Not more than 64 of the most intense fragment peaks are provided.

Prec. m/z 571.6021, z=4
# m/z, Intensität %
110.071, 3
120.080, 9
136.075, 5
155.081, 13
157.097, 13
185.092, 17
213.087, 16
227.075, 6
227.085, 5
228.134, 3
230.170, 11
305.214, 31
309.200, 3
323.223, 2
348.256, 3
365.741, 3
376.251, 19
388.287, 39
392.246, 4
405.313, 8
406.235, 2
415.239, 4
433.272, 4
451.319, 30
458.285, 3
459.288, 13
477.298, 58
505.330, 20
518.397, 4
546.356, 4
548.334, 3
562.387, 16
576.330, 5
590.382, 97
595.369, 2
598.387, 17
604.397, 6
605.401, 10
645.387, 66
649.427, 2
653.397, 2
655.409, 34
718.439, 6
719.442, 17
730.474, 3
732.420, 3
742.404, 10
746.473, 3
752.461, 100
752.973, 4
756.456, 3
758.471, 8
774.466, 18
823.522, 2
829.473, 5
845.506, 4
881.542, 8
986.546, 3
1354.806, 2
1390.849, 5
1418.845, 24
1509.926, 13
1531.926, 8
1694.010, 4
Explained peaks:
y1 451.319
y2 598.387
y3 655.409
y4 752.461
y5^2 433.272
y6^2 649.427
y8 1509.926
y10 1694.010
b1 376.251
b2 477.298
b3 590.382
b5 774.466
b7 986.546
b8 1418.845
b9 1531.926
b2-H2O 459.288
b5-H2O 756.456
a1 348.256
a3 562.387
a5 746.473
a8 1390.849
PG internal 155.081
PS-CO internal 157.097
PS internal 185.092
PD internal 213.087
DK(+304.21) internal 548.334
PDK(+304.21) internal 645.387
SPDK(+304.21) internal 732.420
PDK(+304.21)L internal 758.471
PSPDK(+304.21) internal 829.473
immonium F 120.080
intact tag 305.214
Best match: (+304.21)-ATLPSPDK(+304.21)LPGFK(+304.21) 0.99
Chemical formula: C88[13C]21H178N18[15N]6O27; Precursor error: -1.2 ppm; Bond coverage: 10 of 12; Residues whose order the peaks leave open: P4-S5, P6-D7

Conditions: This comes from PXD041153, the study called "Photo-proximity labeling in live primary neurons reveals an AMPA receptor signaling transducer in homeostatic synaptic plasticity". The sample comes from Rattus norvegicus. The sample: material: primary neurons. Digestion was done with trypsin. Measured on Orbitrap Exploris 480. Where isotope peaks gave a fragment's charge, it was converted to its singly charged m/z.